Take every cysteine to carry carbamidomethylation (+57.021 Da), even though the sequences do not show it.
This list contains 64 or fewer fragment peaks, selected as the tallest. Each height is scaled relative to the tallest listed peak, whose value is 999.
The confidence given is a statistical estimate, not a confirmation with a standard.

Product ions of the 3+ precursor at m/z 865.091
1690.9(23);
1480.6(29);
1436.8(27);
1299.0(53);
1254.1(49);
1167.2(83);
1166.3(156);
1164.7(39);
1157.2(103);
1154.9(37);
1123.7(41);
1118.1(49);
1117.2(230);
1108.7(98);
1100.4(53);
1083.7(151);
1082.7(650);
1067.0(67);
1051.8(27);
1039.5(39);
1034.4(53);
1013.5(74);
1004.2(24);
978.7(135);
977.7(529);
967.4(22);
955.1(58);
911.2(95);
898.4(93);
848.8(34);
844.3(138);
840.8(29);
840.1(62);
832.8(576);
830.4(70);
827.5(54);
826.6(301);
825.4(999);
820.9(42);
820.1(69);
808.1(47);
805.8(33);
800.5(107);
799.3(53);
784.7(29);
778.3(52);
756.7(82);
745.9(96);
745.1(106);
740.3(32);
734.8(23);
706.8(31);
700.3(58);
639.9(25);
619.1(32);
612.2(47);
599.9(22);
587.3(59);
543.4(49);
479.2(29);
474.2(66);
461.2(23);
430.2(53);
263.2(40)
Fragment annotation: 263.2 -> b(2), 430.2 -> b(3), 474.2 -> y(4), 587.3 -> y(5), 599.9 -> y(11)++, 700.3 -> y(6), 706.8 -> y(13)++, 745.1 -> y(21)-H3PO4+++, 756.7 -> y(14)++, 832.8 -> p-H3PO4+++, 898.4 -> y(8) or b(17)-H3PO4++, 955.1 -> b(18)-H3PO4++, 977.7 -> y(18)++, 1004.2 -> b(18)++, 1013.5 -> y(9), 1082.7 -> y(20)++, 1108.7 -> b(20)++, 1117.2 -> y(21)-H3PO4++, 1123.7 -> y(10)-H2O, 1157.2 -> y(21)-H2O++, 1166.3 -> y(21)++
Proposed sequence: DM[+15.9949]S[+79.9663]PLPESEVTLGKDVVILPETK
How sure: 99%
Modified residues: oxidation on M2 and phosphorylation on S3
Elemental formula: C110H186N25O42PS
Matched intensity: 47%
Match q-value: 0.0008
Measured neutral mass: 2592.251 Da

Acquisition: The biological source of the sample is Mus musculus. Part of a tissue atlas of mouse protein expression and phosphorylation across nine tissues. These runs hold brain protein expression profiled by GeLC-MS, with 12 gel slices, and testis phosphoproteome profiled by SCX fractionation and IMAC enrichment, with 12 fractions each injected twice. Sample conditions: run type: fraction series; material: testis; extract: phosphopeptides, SCX-IMAC enrichment; fraction: 5. Enzymatic digestion was performed using trypsin. Run on LTQ Orbitrap, fragmented with CID. The fragment scans are low resolution (about ±0.5 m/z).